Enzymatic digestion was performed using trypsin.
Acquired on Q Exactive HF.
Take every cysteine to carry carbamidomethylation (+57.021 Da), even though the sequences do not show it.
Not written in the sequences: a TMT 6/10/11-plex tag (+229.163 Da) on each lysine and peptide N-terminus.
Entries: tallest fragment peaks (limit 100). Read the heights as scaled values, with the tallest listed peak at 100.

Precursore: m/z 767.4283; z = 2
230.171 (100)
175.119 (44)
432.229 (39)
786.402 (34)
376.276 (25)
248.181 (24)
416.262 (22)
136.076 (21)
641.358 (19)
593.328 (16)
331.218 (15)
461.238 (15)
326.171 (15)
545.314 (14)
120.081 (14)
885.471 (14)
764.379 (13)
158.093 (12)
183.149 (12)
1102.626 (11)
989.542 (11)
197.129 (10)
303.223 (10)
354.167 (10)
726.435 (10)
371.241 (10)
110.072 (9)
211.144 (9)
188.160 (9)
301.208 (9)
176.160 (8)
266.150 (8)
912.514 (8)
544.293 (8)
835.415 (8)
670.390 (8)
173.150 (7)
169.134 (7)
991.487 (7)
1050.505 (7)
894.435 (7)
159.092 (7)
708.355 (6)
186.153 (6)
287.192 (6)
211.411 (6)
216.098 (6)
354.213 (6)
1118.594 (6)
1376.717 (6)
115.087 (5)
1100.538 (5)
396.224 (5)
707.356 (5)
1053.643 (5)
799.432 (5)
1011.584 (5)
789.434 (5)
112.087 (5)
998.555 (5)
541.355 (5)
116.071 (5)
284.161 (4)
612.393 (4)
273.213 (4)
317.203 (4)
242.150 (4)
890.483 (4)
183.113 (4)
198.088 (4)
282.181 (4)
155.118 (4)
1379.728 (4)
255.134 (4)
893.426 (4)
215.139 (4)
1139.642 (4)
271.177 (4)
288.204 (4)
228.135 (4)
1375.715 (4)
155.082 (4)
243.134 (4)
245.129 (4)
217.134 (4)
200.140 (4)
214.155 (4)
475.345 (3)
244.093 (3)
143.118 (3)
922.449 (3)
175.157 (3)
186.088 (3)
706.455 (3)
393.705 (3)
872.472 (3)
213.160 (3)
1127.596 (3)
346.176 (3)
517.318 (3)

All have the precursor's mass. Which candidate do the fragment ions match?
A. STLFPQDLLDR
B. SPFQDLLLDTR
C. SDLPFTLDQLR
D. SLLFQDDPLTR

Selected: C, SDLPFTLDQLR. The counts of b and y ions that match are 2 for A, 2 for B, 11 for C and 3 for D.

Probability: 0.99
Assigned peaks: 175.119 y1 | 288.204 y2 | 416.262 y3 | 989.542 y8 | 1102.626 y9 | 317.203 b1 | 432.229 b2 | 545.314 b3 | 789.434 b5 | 890.483 b6 | 1118.594 b8 | 158.093 y1-17 | 271.177 y2-17 | 872.472 b6-18 | 517.318 a3 | 326.171 int DLP | 346.176 int PFT | 112.087 imm. R-17 | 120.081 imm. F | 230.171 cleaved tag
Apparently also in the isolation window: ANEYGASQIQVLEGLEPVR, 3+, precursor 768.08. Ions: 371.241 y3 | 544.293 b3 | 670.390 y6 | 707.356 b4 | 764.379 b5 | 799.432 y7 | 835.415 b6 | 912.514 y8 | 922.449 b7 | 1011.584 y9 | 1050.505 b8 | 1139.642 y10